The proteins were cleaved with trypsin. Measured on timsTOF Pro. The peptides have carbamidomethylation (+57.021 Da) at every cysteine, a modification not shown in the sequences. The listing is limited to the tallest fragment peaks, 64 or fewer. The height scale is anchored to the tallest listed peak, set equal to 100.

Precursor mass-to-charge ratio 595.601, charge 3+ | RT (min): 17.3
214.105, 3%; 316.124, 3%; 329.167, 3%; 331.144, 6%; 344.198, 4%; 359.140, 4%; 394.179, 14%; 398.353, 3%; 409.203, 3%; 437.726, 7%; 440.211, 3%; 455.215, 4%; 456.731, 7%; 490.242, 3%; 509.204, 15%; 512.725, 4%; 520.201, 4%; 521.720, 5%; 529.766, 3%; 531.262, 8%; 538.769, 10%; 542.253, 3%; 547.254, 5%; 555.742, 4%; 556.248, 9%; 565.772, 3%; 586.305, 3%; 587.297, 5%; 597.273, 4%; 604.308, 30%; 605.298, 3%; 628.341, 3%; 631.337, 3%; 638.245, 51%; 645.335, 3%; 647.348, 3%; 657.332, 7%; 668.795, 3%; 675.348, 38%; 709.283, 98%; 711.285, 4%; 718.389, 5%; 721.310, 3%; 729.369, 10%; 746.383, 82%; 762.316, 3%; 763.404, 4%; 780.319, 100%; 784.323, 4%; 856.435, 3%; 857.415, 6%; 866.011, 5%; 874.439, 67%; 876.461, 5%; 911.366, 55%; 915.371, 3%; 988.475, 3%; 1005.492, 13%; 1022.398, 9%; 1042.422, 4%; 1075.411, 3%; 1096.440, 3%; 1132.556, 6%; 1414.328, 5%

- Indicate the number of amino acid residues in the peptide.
  A total of 16 residues.

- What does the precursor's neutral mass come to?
  The neutral mass is 1783.781 Da, from (m/z − 1.00728) × 3.

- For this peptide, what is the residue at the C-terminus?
  It is lysine (K).

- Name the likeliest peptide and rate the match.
  KNTPYAAQMAAEDCSK [99%]

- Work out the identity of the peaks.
  b6-H2O++ at 329.17 | internal-AQM at 331.14 | b3+ at 344.20 | y3+ at 394.18 | b8++ at 437.73 | y4+ at 509.20 | b10-H2O++ at 529.77 | b10++ at 538.77 | y10++ at 555.74 | b11-NH3++ at 565.77 | b5-H2O+ at 586.31 | b5+ at 604.31 | y5+ at 638.25 | b6-H2O+ at 657.33 | b6+ at 675.35 | y6+ at 709.28 | a7+ at 718.39 | y13++ at 721.31 | b7-NH3+ at 729.37 | b7+ at 746.38 | y7-H2O+ at 762.32 | y7+ at 780.32 | b8-H2O+ at 856.44 | b8-NH3+ at 857.42 | b8+ at 874.44 | y8+ at 911.37 | b9-NH3+ at 988.48 | b9+ at 1005.49 | y9-NH3+ at 1022.40

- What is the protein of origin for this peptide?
  Small ribosomal subunit protein uS11 (rpsK, A5FN17), residues 55 to 70.